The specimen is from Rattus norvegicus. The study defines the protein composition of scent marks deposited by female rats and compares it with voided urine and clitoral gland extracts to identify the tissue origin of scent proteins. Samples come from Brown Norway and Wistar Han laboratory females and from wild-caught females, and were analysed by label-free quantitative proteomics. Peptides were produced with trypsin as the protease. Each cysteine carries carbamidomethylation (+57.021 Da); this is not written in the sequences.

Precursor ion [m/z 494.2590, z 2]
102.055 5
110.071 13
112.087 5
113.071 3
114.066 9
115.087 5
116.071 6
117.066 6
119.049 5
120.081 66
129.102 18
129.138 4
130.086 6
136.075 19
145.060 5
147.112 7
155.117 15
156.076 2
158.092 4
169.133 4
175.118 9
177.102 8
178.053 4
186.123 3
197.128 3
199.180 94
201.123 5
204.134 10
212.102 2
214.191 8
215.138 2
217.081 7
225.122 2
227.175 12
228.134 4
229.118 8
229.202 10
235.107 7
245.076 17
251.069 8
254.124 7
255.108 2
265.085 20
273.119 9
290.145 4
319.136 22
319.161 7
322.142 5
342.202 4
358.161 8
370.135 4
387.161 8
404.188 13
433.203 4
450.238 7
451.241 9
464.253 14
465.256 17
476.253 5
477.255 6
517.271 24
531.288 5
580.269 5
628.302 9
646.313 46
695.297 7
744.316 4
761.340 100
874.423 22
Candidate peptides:
- LLDELNRD, 99%
Elemental formula: C41H70N12O16 | Mass error: +0.2 ppm | Organism: Rattus norvegicus | Termini: one end was not made by the enzyme
Annotated peaks: 761.340 (y(6)), 199.180 (a(2)), 646.313 (y(5)), 517.271 (y(4)), 874.423 (y(7)), 245.076 (int(DE)), 404.188 (y(3)), 227.175 (b(2)), 628.302 (y(5)-H2O), 273.119 (y(2)-NH3), 229.118 (int(LD)), 387.161 (y(3)-NH3), 358.161 (int(LDE)), 217.081 (int(DE-CO)), 201.123 (int(LD-CO)), 112.087 (immonium R-NH3), 102.055 (immonium E), 228.134 (int(LN)), 290.145 (y(2)), 744.316 (y(6)-NH3), 342.202 (b(3))